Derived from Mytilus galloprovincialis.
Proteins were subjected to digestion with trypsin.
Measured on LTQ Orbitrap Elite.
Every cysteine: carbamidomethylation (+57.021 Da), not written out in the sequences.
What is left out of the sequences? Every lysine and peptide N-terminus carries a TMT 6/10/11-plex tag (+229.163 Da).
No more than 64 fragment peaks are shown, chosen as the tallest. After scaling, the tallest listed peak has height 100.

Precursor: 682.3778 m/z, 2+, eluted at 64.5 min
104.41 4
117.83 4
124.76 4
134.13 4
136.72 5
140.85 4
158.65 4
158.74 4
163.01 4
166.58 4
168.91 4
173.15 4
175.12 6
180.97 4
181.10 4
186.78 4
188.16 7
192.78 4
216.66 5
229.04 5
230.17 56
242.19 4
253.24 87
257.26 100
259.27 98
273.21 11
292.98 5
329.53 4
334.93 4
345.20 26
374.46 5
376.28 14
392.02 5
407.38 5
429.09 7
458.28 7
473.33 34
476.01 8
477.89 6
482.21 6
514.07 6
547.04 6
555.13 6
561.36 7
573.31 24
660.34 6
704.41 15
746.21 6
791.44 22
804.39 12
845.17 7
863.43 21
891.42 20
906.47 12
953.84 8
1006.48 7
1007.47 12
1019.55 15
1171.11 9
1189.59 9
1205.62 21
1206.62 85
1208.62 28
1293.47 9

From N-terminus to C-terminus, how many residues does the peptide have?
9 residues long.

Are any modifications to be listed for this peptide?
Negative.

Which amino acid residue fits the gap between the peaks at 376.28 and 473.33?
The peaks are 97.05 apart, matching proline (P) with residue mass 97.05.

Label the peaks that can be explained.
376.28  y1 +K
473.33  y2 +P
704.41  y5 +SGS
791.44  y6 +S
906.47  y7 +D
1019.55  y8 +I
345.20  b1 +D
458.28  b2 +I
573.31  b3 +D
660.34  b4 +S
804.39  b6 +SG
891.42  b7 +S
863.43  a7
230.17  whole tag

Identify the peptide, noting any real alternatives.
1. DIDSSGSPK (prob. 0.99)